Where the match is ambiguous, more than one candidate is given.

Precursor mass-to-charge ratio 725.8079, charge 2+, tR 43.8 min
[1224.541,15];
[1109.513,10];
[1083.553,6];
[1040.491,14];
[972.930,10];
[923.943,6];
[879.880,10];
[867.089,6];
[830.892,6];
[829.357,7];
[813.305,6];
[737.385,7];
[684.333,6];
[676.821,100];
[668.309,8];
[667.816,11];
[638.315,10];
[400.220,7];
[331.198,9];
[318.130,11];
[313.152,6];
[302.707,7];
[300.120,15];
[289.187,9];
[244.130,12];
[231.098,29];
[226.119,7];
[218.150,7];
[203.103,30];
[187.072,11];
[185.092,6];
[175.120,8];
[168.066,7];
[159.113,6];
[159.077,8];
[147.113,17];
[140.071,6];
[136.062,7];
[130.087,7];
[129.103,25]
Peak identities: 129.103 = y1-H2O, 130.087 = y1-NH3, 147.113 = y1, 159.077 = int DA-CO, 187.072 = int DA, 218.150 = y2, 226.119 = b2-H2O, 244.130 = b2, 289.187 = y3, 313.152 = b3-H3PO4, 638.315 = y6, 676.821 = parent-H3PO4²⁺, 737.385 = y7, 813.305 = b7, 1040.491 = y10, 1109.513 = y11-H3PO4, 1224.541 = y12-H3PO4
Match: KDS(+79.97)SSEVFSDAAK
Match probability: 95%
Modifications: phosphorylation on S3 | Monoisotopic mass: 1449.6025 Da | Precursor error: -0.8 ppm | Explained intensity: 55% | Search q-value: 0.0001 | Protein's organism: Homo sapiens | Measured neutral mass: 1449.601 Da

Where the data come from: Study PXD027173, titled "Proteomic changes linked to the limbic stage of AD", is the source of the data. Taxon: Homo sapiens. The sample: material: brain tissue, hippocampal formation; clinical group: Alzheimer's disease (Braak stage III-IV); extract: Fe(III)-IMAC phosphopeptide enrichment. Proteins were proteolysed with trypsin. MS2 spectra: HCD, acquired on Q Exactive HF.